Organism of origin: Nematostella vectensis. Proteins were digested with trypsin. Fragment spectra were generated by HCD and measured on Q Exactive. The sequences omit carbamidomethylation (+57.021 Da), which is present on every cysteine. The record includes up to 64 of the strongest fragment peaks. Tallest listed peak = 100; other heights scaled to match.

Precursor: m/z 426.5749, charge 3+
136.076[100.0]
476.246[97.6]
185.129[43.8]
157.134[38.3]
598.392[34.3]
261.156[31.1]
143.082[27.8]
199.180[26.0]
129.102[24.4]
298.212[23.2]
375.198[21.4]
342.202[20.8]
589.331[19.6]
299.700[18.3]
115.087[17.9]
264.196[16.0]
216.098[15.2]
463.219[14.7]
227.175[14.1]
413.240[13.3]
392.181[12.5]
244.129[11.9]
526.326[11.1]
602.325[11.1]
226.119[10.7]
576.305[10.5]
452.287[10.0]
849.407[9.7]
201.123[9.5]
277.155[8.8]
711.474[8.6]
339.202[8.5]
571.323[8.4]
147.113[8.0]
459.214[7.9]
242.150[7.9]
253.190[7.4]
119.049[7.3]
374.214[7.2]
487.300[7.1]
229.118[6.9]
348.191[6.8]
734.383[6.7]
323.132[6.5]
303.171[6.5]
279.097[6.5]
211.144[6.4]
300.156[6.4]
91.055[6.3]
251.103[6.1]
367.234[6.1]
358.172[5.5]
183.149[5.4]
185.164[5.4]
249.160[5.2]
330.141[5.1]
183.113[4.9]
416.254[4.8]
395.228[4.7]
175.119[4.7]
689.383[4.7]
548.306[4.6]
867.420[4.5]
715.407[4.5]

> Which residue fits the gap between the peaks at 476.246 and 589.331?
A gap of 113.085 fits leucine or isoleucine (L/I), residue mass 113.084.

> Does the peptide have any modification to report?
Negative.

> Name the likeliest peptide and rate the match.
LALLDYLTNNK
Posterior probability: 0.99

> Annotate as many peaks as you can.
{"129.10": "y1-H2O", "136.08": "imm. Y", "147.11": "y1", "157.13": "a2", "185.13": "b2", "199.18": "int. LL-CO", "201.12": "int. LD-CO", "216.10": "int. TN", "227.18": "int. LL", "229.12": "int. LD", "244.13": "y2-NH3", "249.16": "int. YL-CO", "251.10": "int. DY-CO", "261.16": "y2", "277.16": "int. YL", "279.10": "int. DY", "298.21": "b3", "330.14": "int. TNN", "342.20": "int. LLD", "358.17": "y3-NH3", "375.20": "y3", "392.18": "int. LDY", "413.24": "int. ALLD", "476.25": "y4", "526.33": "b5", "571.32": "y5-H2O", "589.33": "y5", "689.38": "b6", "734.38": "y6-H2O", "849.41": "y7-H2O", "867.42": "y7"}

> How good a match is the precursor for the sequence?
Computed m/z 426.5748, giving +0.1 ppm error.